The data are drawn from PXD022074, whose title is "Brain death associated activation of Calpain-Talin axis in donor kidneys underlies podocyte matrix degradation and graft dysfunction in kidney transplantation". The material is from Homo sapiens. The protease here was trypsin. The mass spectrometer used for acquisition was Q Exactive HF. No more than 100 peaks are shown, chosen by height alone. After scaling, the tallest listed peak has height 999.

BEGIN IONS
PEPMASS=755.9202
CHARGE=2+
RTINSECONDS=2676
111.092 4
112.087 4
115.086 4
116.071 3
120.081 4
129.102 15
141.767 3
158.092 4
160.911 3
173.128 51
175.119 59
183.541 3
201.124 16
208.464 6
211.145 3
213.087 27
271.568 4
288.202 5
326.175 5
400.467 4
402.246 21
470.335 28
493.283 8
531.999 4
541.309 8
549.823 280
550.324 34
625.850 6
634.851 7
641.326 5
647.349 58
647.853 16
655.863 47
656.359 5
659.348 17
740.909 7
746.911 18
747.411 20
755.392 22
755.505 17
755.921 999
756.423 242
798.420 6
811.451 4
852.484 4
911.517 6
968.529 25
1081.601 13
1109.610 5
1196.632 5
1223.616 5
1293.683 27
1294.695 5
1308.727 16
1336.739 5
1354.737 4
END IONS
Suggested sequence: SLPDLGLRQENIR
Assignment confidence: very strong, 99%
Not ruled out: none in contention
Elemental formula: C64H111N21O21 | Theoretical neutral mass: 1509.8263 Da | Mass error: -0.3 ppm | Share of listed intensity explained: 93% | Bond coverage: 7 of 12 | Source protein: Pyruvate carboxylase, mitochondrial (PC, P11498) | Position in protein: 356-368
Identified fragments:
mz,ion
175.119,y(1)
288.202,y(2)
402.246,y(3)
659.348,y(5)
493.283,y(8)^2
549.823,y(9)^2
655.863,y(11)^2
201.124,b(2)
852.484,b(8)
1109.610,b(10)
1336.739,b(12)
158.092,y(1)-NH3
641.326,y(5)-H2O
798.420,y(6)-NH3
911.517,y(7)-NH3
968.529,y(8)-NH3
1081.601,y(9)-NH3
541.309,y(9)-NH3^2
1196.632,y(10)-NH3
1293.683,y(11)-NH3
647.349,y(11)-NH3^2
173.128,a(2)
1308.727,a(12)
746.911,prec-H2O^2
747.411,prec-NH3^2
755.921,prec^2
211.145,internal-LP
213.087,internal-PD
112.087,immonium R-NH3
550.324,y(9)^2 M+1
647.853,y(11)-NH3^2 M+1
656.359,y(11)^2 M+1
756.423,prec^2 M+1
1294.695,y(11)-NH3 M+1